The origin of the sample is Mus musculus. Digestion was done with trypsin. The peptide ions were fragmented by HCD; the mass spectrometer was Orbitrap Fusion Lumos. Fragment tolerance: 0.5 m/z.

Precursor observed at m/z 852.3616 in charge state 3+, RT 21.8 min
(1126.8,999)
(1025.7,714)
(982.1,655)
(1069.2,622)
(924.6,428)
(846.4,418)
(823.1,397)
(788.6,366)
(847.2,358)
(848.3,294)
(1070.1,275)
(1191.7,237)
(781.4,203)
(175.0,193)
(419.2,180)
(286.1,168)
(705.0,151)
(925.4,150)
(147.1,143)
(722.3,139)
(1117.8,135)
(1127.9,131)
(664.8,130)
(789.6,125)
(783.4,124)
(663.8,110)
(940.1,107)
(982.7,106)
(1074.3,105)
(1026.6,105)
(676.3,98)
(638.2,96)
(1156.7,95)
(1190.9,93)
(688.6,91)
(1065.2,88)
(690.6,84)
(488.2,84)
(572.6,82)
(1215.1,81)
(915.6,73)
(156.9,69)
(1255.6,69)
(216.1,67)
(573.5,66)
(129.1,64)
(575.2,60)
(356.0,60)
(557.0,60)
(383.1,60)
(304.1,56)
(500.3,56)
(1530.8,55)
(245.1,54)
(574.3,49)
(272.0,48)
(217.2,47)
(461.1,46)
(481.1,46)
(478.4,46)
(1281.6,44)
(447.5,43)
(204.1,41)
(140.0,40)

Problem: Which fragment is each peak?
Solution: 147.1 (y1) | 478.4 (y8++) | 664.8 (y11++) | 722.3 (y12++) | 924.6 (y16++) | 982.1 (y17++) | 1025.7 (y18++) | 1069.2 (y19++) | 1126.8 (y20++) | 1190.9 (y21++) | 175.0 (b2) | 304.1 (b3) | 419.2 (b4) | 557.0 (b11++) | 1156.7 (b21++) | 129.1 (y1-H2O) | 915.6 (y16-H2O++) | 1117.8 (y20-H2O++) | 286.1 (b3-H2O) | 488.2 (b5-H2O) | 575.2 (b6-H2O) | 781.4 (a8) | 846.4 (precursor-H2O+++)

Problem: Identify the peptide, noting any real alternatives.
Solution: SSEDSSDTSSEDEEDAKRPQMPK
Confidence: 99%

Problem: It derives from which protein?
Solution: Treacle protein (Tcof1, O08784), residues 989 to 1011.

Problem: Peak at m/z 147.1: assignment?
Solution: m/z 147.1 is y1: the last residue (K), charge 1+.